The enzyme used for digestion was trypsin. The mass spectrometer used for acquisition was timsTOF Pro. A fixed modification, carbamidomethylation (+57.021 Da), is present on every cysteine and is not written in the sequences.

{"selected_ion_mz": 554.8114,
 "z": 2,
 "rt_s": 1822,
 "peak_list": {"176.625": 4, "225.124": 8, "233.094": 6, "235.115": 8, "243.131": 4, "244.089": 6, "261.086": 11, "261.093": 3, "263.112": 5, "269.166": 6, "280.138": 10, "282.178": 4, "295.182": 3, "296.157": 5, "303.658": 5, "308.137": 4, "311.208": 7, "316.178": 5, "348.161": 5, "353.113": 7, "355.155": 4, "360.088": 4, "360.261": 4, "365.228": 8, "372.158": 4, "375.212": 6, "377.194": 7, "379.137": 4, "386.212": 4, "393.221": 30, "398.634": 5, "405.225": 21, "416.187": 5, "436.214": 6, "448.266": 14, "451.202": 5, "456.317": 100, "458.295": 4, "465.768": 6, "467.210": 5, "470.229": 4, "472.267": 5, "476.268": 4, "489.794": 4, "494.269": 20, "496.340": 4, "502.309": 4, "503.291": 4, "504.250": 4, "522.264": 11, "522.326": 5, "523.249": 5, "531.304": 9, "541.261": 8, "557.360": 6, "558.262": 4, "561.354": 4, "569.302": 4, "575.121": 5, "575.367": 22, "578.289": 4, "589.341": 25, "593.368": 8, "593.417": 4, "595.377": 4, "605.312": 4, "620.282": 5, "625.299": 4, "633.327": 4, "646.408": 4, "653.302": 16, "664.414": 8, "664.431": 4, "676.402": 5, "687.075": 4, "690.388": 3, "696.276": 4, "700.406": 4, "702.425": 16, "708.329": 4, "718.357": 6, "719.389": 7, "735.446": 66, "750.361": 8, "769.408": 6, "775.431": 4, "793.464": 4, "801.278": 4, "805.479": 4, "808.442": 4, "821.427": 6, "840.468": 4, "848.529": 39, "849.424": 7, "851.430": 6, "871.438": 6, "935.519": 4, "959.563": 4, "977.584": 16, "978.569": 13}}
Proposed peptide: MELAAHPVIK - 99%
PTMs: none; Monoisotopic mass: 1107.6111 Da; Intensity explained: 42%; Bonds covered: 8 of 9; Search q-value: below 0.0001; Precursor neutral mass: 1107.608 Da; Residues whose order the peaks leave open: I9-K10
Peak labels:
- 233.094: a2
- 261.093: b2
- 280.138: int(AAH)
- 377.194: int(AAHP)
- 393.221: int(LAAH)
- 405.225: int(AHPV)
- 456.317: y4
- 593.368: y5
- 653.302: b6
- 664.414: y6
- 735.446: y7
- 750.361: b7
- 821.427: a8
- 848.529: y8
- 849.424: b8
- 959.563: y9-18
- 977.584: y9